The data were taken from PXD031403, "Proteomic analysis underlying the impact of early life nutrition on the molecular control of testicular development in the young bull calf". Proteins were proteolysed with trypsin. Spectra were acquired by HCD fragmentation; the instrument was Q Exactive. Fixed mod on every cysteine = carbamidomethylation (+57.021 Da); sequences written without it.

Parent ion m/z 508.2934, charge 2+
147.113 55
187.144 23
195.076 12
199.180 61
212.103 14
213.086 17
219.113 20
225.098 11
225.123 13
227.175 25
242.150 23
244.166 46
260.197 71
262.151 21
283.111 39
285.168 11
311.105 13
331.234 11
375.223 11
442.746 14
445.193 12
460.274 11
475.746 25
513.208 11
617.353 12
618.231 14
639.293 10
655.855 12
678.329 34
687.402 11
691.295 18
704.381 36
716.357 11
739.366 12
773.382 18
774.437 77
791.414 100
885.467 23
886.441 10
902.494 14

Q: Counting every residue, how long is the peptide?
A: Number of residues: 9.

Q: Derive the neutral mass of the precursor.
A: With 1.00728 as the proton mass, (m/z − 1.00728) × 2 = 1014.572 Da.

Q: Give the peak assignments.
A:
147.113: y1 +K
260.197: y2 +L
331.234: y3 +A
460.274: y4 +E
687.402: y6 +NI
774.437: y7 +S
902.494: y8 +Q
242.150: b2 +LQ
885.467: y8-NH3
442.746: y8-H2O++
225.123: b2-NH3
739.366: b7-NH3

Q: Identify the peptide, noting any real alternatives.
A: LQSNIEALK, firm, 99%

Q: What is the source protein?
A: Myoferlin (MYOF, F1N3I4), residues 666 to 674.